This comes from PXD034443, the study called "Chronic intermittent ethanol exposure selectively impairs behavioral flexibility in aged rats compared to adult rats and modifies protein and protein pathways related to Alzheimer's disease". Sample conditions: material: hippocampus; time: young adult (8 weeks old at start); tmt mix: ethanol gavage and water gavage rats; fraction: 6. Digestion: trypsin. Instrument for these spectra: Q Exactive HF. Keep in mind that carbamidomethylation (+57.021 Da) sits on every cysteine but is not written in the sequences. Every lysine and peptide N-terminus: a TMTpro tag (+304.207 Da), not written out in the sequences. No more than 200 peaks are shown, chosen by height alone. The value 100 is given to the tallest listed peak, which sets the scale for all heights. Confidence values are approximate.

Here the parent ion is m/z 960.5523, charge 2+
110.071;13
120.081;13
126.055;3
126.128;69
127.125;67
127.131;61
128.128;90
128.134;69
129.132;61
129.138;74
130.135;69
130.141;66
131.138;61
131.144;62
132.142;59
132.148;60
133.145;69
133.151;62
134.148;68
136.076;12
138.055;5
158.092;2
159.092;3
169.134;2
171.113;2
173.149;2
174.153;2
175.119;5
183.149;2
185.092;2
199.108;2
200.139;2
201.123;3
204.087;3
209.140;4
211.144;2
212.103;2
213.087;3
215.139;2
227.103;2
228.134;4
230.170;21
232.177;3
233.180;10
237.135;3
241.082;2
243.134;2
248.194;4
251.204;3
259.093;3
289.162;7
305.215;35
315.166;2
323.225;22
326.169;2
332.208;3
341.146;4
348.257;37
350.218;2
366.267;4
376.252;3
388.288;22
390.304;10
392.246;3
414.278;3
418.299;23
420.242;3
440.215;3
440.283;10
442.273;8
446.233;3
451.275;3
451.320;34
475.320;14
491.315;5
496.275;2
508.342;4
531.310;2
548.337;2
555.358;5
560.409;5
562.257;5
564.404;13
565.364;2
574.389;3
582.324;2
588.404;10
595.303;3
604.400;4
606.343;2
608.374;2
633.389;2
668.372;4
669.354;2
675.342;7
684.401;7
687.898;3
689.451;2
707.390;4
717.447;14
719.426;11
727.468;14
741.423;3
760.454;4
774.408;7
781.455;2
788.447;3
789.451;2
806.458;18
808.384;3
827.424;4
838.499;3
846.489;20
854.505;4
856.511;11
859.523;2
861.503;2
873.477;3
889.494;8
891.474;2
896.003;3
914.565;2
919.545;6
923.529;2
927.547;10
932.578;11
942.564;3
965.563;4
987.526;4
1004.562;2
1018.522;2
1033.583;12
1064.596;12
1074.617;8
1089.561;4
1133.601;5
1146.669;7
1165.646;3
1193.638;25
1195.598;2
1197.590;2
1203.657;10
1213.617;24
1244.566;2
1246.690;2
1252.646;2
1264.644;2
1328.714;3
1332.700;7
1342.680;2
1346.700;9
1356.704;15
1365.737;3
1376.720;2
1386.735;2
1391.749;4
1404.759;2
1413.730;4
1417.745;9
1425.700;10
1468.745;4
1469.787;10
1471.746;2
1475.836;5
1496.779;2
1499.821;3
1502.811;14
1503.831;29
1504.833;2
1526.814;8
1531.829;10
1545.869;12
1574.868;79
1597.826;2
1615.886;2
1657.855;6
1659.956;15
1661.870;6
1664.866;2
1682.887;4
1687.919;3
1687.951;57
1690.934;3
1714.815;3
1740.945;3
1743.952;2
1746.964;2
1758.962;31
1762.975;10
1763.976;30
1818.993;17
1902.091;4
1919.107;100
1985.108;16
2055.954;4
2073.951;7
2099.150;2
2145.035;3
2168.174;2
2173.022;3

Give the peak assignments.
120.08,immonium F
126.13,reporter ion
127.13,reporter ion
127.13,reporter ion
128.13,reporter ion
128.13,reporter ion
129.13,reporter ion
129.14,reporter ion
130.14,reporter ion
130.14,reporter ion
131.14,reporter ion
131.14,reporter ion
132.14,reporter ion
132.15,reporter ion
133.15,reporter ion
133.15,reporter ion
134.15,reporter ion
136.08,immonium Y
305.22,cleaved tag
390.30,a1
418.30,b1
451.32,y1
475.32,b2
560.41,a3
564.40,y2
588.40,b3
689.45,a4
717.45,b4
727.47,y3
838.50,y4-18
846.49,b5
856.51,y4
927.55,y5
1064.60,b7
1074.62,y6
1165.65,a8
1193.64,b8
1203.66,y7
1328.71,a9
1332.70,y8
1356.70,b9
1469.79,b10
1502.81,y10

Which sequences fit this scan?
IGIEEFAEYLK (0.99)

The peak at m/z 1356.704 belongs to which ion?
The identity of the m/z 1356.704 peak is b9: the first 9 residues (IGIEEFAEY), charge 1+.

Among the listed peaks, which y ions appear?
y1, y2, y3, y4, y5, y6, y7, y8 and y10.

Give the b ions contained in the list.
b1, b2, b3, b4, b5, b7, b8, b9 and b10.

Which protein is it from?
Lysophosphatidylcholine acyltransferase 2 (Lpcat2, A0ABK0LFE3), residues 417 to 427.